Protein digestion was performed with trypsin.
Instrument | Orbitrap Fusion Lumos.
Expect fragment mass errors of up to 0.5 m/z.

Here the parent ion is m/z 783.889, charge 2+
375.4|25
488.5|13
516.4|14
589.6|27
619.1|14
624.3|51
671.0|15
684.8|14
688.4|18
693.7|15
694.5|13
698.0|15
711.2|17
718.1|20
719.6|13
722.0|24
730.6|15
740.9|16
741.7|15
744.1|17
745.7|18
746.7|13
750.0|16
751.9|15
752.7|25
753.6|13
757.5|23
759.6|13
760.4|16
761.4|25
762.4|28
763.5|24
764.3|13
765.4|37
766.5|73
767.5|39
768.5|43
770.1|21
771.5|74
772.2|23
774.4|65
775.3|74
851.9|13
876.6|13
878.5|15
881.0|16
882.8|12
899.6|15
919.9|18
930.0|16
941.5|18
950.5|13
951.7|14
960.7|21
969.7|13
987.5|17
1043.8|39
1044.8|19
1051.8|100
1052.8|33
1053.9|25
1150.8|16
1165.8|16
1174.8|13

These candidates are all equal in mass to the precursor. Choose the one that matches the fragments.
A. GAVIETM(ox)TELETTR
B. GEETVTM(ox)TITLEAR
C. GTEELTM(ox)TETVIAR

It is B, GEETVTM(ox)TITLEAR.

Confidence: 98%
Annotation: y3 at 375.4 | y4 at 488.5 | y5 at 589.6 | y8 at 950.5 | y9 at 1051.8 | y10 at 1150.8 | b5 at 516.4 | b9-H2O at 960.7 | b11-H2O at 1174.8 | parent-H2O²⁺ at 775.3 | y9+i at 1052.8